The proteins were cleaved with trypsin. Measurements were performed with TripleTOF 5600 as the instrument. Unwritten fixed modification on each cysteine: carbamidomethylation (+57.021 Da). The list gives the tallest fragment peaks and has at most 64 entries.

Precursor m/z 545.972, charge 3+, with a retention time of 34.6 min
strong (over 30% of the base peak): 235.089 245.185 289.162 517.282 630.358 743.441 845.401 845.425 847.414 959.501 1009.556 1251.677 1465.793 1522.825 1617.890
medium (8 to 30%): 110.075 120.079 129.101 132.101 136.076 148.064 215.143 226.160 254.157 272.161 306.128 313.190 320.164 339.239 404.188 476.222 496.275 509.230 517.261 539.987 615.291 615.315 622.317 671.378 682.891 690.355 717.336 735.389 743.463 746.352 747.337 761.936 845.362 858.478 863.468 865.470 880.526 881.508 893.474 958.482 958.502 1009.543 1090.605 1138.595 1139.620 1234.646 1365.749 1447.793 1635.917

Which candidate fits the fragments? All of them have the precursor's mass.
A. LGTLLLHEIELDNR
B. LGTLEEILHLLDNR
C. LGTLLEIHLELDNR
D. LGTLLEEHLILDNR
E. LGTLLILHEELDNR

The answer is D, LGTLLEEHLILDNR.

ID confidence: secure, 99%
Annotated peaks: b3 at 272.161, y2 at 289.162, y3 at 404.188, y8-H2O++ at 496.275, y5 at 630.358, y11++ at 682.891, y6 at 743.441, y7-NH3 at 863.468, b8 at 893.474, y8 at 1009.543, y9 at 1138.595, y10-NH3 at 1234.646, y10 at 1251.677, y12-H2O at 1447.793, y12 at 1465.793, y13 at 1522.825, prec at 1635.917